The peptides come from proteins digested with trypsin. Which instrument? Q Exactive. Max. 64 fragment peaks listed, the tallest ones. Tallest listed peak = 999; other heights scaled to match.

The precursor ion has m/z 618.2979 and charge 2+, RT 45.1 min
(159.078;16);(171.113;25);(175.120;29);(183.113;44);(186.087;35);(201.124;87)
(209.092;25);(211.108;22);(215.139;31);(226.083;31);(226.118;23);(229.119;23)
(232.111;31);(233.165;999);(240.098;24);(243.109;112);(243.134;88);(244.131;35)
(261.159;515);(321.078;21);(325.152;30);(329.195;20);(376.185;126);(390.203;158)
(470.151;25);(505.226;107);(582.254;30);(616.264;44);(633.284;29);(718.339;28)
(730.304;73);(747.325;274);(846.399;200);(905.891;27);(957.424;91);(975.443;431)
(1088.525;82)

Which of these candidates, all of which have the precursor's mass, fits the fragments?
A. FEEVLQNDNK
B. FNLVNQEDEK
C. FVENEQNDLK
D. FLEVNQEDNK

Answer D: FLEVNQEDNK. In terms of matched b and y ions, the counts are 5 for A, 1 for B, 3 for C and 9 for D.

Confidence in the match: very strong, 99%
Marked peaks:
376.19	y3
505.23	y4
633.28	y5
747.33	y6
846.40	y7
1088.53	y9
261.16	b2
390.20	b3
975.44	b8
244.13	y2-NH3
616.26	y5-NH3
730.30	y6-NH3
957.42	b8-H2O
233.17	a2
201.12	int EV-CO
211.11	int EV-H2O
215.14	int LE-CO
229.12	int EV
243.11	int NQ
243.13	int LE